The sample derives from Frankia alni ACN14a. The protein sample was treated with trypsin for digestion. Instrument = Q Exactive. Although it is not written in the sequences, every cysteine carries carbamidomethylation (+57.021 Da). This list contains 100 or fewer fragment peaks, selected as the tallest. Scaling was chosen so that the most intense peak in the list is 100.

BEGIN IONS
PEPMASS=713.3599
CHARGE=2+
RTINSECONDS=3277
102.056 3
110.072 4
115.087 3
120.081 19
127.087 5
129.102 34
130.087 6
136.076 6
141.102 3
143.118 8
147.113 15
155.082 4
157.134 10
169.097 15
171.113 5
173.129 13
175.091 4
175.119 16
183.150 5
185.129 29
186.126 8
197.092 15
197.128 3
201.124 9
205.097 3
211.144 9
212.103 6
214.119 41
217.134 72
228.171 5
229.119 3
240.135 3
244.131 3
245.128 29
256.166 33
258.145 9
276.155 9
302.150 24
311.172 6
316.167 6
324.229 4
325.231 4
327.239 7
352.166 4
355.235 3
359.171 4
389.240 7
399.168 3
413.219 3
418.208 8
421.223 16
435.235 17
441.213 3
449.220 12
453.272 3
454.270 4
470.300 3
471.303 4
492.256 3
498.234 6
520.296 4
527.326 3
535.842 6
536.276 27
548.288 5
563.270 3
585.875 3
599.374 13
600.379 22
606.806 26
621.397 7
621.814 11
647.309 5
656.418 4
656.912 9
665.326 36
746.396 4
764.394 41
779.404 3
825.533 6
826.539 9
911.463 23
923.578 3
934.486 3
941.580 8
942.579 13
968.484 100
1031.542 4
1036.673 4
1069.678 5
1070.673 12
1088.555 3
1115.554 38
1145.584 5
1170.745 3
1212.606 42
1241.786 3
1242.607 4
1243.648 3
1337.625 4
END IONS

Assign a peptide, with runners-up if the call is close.
1. VNPFGFVETPYR - 0.99

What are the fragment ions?
102.056 imm E, 120.081 imm F, 136.076 imm Y, 175.119 y1, 186.126 a2, 197.092 b2-17, 201.124 VE-28 internal, 205.097 FG internal, 212.103 NP internal, 214.119 b2, 217.134 PF-28 internal, 229.119 VE internal, 245.128 PF internal, 302.150 PFG internal, 311.172 b3, 352.166 FGF internal, 359.171 NPF internal, 418.208 y3-17, 435.235 y3, 441.213 b4-17, 449.220 PFGF internal, 498.234 b5-17, 548.288 PFGFV internal, 606.806 y10^2+, 647.309 y5-18, 665.326 y5, 764.394 y6, 911.463 y7, 968.484 y8, 1115.554 y9, 1212.606 y10
Likely also present: IAAVKDLLPLLEK (2+), giving 147.113 y1, 185.129 b2, 256.166 b3, 276.155 y2, 355.235 b4, 389.240 y3, 599.374 y5